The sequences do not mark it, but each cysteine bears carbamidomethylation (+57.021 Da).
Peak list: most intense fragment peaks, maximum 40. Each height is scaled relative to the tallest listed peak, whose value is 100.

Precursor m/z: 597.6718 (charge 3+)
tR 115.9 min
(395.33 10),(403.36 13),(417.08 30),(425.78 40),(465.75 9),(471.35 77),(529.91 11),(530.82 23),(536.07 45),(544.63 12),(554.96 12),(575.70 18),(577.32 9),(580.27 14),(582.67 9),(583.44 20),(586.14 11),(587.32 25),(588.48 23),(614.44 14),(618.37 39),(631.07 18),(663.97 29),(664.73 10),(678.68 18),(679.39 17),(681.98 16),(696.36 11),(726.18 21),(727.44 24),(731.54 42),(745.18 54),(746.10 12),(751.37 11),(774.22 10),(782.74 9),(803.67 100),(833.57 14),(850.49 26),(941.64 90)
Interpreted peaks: -
Putative IDs: unknown

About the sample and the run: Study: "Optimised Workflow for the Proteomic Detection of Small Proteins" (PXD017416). The sample was prepared from Bacillus subtilis subsp. subtilis str. 168. Experimental condition: strain: 168 trp+; material: cells; extract: Lys-C digest; method: LTQ Orbitrap Elite, CID. Method used for fragmentation: CID. The fragment scans are low resolution (about ±0.5 m/z).